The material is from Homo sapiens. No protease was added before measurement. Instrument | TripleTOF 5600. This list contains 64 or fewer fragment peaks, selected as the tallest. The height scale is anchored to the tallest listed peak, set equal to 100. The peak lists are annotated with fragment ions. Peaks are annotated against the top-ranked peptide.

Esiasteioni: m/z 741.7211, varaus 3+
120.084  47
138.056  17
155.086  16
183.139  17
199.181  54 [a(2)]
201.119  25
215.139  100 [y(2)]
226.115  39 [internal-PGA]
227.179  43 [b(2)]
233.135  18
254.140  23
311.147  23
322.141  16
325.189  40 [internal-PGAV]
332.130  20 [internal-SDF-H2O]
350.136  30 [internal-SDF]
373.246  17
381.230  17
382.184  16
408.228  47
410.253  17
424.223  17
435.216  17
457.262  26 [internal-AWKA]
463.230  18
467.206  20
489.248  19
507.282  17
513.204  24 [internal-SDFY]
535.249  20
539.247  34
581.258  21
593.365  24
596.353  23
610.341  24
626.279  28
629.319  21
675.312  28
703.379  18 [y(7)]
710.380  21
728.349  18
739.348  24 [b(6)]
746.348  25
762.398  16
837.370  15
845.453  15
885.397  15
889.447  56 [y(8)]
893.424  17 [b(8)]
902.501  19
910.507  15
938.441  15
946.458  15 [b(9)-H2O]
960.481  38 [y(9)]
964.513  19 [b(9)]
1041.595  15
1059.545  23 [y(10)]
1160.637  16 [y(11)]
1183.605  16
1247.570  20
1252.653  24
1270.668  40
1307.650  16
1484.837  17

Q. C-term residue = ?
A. V = valine.

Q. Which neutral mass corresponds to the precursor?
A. (m/z − 1.00728) × 3 = 2222.141 Da.

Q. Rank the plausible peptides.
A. LISDFYPGAVTVAWKADSSPV
Probability correct: 99%
Also possible: none close

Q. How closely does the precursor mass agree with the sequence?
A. The calculated value is m/z 741.7159, and the resulting error is +7.0 ppm.

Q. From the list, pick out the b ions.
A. b2, b6, b8 and b9.

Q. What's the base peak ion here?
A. m/z 215.139: y(2), the last 2 residues (PV), charge 1+.